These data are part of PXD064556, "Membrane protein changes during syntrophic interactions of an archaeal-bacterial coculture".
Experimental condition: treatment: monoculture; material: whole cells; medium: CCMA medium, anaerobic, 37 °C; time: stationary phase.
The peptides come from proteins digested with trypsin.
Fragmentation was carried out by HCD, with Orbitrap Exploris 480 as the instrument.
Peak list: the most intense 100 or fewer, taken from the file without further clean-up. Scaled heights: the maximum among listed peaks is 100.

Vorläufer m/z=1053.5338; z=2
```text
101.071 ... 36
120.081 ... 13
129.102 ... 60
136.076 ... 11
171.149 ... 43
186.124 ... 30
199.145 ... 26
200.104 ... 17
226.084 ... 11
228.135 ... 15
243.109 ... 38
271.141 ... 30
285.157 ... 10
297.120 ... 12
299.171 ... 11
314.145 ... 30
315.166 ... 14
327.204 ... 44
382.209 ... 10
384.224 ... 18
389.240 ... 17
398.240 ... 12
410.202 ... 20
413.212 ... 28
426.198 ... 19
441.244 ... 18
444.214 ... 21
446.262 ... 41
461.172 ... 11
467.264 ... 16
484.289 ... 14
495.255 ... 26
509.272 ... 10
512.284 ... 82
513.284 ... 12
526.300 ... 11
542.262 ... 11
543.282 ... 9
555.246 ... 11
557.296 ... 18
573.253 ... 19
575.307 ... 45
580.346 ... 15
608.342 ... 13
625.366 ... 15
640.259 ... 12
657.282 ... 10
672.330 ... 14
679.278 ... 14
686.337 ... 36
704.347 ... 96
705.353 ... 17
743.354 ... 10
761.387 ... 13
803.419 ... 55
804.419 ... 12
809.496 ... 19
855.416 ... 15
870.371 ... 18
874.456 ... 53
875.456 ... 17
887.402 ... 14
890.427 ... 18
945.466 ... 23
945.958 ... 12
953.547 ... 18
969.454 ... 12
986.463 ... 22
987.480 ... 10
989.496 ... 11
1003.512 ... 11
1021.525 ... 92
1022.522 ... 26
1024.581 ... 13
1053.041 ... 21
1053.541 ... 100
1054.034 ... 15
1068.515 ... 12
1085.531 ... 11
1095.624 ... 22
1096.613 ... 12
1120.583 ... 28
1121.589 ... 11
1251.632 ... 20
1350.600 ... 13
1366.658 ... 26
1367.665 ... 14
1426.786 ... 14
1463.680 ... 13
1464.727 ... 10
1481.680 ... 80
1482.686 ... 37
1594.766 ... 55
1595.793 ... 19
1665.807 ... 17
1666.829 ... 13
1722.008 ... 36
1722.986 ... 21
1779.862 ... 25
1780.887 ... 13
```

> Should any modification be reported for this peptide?
No, none to report.

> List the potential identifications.
VVQNAIDDMVFAVEEGKEI
ID confidence: 99%

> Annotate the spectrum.
imm Q at 101.071 | imm F at 120.081 | a2 at 171.149 | int GK at 186.124 | b2 at 199.145 | int VQ at 228.135 | int QN at 243.109 | int NAI at 299.171 | int QNA at 314.145 | int EGK at 315.166 | b3 at 327.204 | y3 at 389.240 | int VQNA at 413.212 | b4 at 441.244 | y4 at 446.262 | int DDMV at 461.172 | a5 at 484.289 | b5-NH3 at 495.255 | b5 at 512.284 | b5+i at 513.284 | y5-H2O at 557.296 | y5 at 575.307 | b6-NH3 at 608.342 | b6 at 625.366 | y6-H2O at 686.337 | y6 at 704.347 | y6+i at 705.353 | y7 at 803.419 | y7+i at 804.419 | b8 at 855.416 | y8 at 874.456 | y8+i at 875.456 | y16²⁺ at 890.427 | y17-H2O²⁺ at 945.466 | b9 at 986.463 | y9-H2O at 1003.512 | y9 at 1021.525 | y9+i at 1022.522 | b10-NH3 at 1068.515 | b10 at 1085.531 | y10 at 1120.583 | y10+i at 1121.589 | y11 at 1251.632 | y12 at 1366.658 | y12+i at 1367.665 | y13-H2O at 1463.680 | y13 at 1481.680 | y13+i at 1482.686 | y14 at 1594.766 | y15 at 1665.807 | y16 at 1779.862

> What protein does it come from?
F420-dependent methylenetetrahydromethanopterin dehydrogenase (mtd, Q6M099, Methanococcus maripaludis), residues 152 to 170.

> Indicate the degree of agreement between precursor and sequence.
Taking 1053.5248 as the calculated m/z, the error equals +8.5 ppm.

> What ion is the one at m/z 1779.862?
m/z 1779.862 = y16; the last 16 residues (NAIDDMVFAVEEGKEI), charge 1+.

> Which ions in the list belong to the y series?
y3, y4, y5, y6, y7, y8, y9, y10, y11, y12, y13, y14, y15 and y16.